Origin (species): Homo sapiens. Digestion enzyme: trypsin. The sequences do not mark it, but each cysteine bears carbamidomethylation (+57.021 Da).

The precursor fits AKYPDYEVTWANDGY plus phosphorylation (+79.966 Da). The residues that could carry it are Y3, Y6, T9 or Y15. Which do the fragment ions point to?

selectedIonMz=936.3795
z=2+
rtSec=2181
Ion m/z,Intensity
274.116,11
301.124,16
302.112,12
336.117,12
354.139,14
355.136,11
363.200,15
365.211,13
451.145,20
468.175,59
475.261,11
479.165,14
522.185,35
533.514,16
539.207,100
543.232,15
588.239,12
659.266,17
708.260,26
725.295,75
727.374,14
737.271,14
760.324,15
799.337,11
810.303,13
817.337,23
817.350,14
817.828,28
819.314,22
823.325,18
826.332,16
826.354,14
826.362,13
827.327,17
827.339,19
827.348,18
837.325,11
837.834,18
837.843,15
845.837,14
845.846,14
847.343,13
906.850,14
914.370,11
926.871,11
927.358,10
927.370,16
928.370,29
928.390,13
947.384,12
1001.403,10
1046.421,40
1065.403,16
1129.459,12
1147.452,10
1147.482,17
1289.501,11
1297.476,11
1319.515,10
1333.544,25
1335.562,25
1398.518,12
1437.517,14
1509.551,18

site: Y6 | peptide: AKYPDY[+79.9663]EVTWANDGY. Y6, not Y3, is consistent with b3 at 363.200, y10 at 1297.476 and y12 at 1509.551. For y7 at 826.332 and b8 at 1046.421, Y6 gives a match and placement on T9 gives none. Checked against y4 at 468.175, y5 at 539.207 and y6 at 725.295: Y6 fits, no fit for Y15.

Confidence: secure, 98%
Assigned peaks: 468.175 y4, 539.207 y5 +A, 725.295 y6 +W, 826.332 y7 +T, 1297.476 y10 +Y[+79.9663]EV, 1509.551 y12 +PD, 363.200 b3 +AKY, 1046.421 b8, 1147.482 b9 +T, 1333.544 b10 +W, 817.337 b13(2+) +AND, 845.846 b14(2+) +G, 336.117 y3-H2O, 451.145 y4-NH3, 522.185 y5-NH3, 708.260 y6-NH3, 1129.459 b9-H2O, 837.325 b14-NH3(2+), 927.370 prec-H2O(2+), 837.834 b14-NH3(2+) 13C